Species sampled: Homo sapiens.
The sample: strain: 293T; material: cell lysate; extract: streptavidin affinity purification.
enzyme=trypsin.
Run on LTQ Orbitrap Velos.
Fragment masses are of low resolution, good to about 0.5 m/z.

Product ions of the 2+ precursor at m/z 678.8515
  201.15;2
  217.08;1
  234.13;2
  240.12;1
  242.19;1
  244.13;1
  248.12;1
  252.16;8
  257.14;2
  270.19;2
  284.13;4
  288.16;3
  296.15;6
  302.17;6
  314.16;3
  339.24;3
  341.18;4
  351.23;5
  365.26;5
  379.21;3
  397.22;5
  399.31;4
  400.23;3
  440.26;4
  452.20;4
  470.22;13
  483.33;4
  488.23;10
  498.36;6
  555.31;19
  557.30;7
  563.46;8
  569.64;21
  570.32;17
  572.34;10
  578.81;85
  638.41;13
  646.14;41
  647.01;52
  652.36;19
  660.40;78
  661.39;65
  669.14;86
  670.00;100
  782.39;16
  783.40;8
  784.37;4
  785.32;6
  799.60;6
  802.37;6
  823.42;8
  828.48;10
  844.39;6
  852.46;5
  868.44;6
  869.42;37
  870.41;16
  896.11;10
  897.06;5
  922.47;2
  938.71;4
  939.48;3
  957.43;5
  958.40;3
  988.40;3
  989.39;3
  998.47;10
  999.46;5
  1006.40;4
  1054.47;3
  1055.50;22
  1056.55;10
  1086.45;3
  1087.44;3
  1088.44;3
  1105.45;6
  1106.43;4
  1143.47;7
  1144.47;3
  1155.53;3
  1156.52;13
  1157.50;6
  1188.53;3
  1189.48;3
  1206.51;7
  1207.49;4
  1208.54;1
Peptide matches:
1. SLTGESLNGM[Oxidation]VTK[Label:2H(4)] 0.99
PTMs: oxidation on M10 and a SILAC label on K13
Intensity explained: 47%
Backbone bonds with an ion: 10 of 12
From protein: Probable helicase with zinc finger domain (HELZ, P42694)
Organism: Homo sapiens
Neutral mass: 1355.688 Da
Order taken from the database: S1-L2, L7-N8
Assigned peaks: 670.00: precursor-H2O++, 578.81: y11++, 869.42: y8, 1055.50: y10, 555.31: y5, 652.36: y6-NH3, 782.39: y7, 870.41: y8 isotope, 470.22: b5-H2O, 1156.52: y11, 1056.55: y10 isotope, 488.23: b5, 998.47: y9, 783.40: y7 isotope, 252.16: y2, 557.30: b6-H2O, 1206.51: b12, 802.37: b8, 785.32: b8-NH3, 1157.50: y11 isotope, 302.17: b3, 498.36: y4, 1105.45: b11, 852.46: y8-NH3, 999.46: y9 isotope, 351.23: y3, 284.13: b3-H2O, 1006.40: b10, 1106.43: b11 isotope, 1207.49: b12 isotope, 341.18: b4-H2O, 1087.44: b11-H2O, 1189.48: b12-NH3, 988.40: b10-H2O, 1188.53: b12-H2O, 201.15: b2, 234.13: y2-H2O